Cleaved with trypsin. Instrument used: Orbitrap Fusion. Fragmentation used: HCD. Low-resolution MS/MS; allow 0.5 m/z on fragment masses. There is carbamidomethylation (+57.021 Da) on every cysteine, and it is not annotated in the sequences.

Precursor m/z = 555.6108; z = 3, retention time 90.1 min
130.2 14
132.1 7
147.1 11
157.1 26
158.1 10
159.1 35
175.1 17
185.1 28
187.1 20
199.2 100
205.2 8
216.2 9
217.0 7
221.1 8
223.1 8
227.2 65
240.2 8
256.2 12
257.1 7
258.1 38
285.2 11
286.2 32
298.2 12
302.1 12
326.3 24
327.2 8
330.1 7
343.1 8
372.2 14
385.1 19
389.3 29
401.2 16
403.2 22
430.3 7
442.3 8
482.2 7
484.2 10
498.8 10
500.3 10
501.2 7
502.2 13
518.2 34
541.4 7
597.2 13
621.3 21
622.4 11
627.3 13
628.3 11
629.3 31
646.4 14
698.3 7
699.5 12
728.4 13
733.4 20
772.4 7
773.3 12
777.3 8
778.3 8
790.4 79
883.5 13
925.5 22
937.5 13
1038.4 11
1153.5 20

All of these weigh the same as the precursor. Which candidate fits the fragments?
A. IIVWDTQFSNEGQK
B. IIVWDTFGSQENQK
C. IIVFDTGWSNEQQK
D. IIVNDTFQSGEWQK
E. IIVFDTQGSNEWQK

B

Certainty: firm
Ions assigned: y1 at 147.1 | y3 at 389.3 | y4 at 518.2 | y5 at 646.4 | y6 at 733.4 | y7 at 790.4 | y8 at 937.5 | y9 at 1038.4 | y10 at 1153.5 | b2 at 227.2 | b3 at 326.3 | b5 at 627.3 | b6 at 728.4 | y2-NH3 at 258.1 | y3-NH3 at 372.2 | y4-H2O at 500.3 | y5-NH3 at 629.3 | y7-H2O at 772.4 | a2 at 199.2 | a3 at 298.2 | immonium W at 159.1